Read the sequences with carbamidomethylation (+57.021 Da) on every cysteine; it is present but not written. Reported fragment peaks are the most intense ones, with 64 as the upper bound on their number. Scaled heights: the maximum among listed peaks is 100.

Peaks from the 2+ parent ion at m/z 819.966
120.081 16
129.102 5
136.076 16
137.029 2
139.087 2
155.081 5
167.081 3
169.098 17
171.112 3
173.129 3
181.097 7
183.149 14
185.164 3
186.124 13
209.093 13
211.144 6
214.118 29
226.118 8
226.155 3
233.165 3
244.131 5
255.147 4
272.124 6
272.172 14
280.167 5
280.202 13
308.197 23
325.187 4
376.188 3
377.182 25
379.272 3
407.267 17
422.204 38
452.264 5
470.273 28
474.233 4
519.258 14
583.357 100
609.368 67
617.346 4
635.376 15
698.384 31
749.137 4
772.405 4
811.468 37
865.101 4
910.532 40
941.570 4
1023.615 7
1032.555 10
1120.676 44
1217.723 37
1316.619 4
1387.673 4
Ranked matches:
1) (pyro)-QPVNPPIVIDLPTPR [99%]
Mods: cyclisation to pyroglutamate on the N-terminus | Cleavages seen: 10 of 14 | From protein: Metallophosphoesterase domain-containing protein 1 (MPPED1, O15442) | Position in protein: 310-324 | Measured neutral mass: 1637.917 Da | Order not shown by the fragments: Q1-P2, V3-N4, P12-T13, P14-R15
Peaks accounted for: 583.357 = y(5) | 609.368 = y(11)++ | 1120.676 = y(10) | 910.532 = y(8) | 422.204 = b(4) | 811.468 = y(7) | 1217.723 = y(11) | 698.384 = y(6) | 214.118 = internal VN | 470.273 = y(4) | 308.197 = internal PPI | 407.267 = internal PPIV | 635.376 = internal PPIVID | 519.258 = b(5) | 183.149 = internal PI-CO | 272.172 = y(2) | 209.093 = b(2) | 186.124 = internal VN-CO | 1023.615 = y(9) | 181.097 = a(2) | 211.144 = internal PI | 280.167 = a(3) | 452.264 = y(4)-H2O | 255.147 = y(2)-NH3

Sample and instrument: Organism: Homo sapiens. Fragmentation: HCD.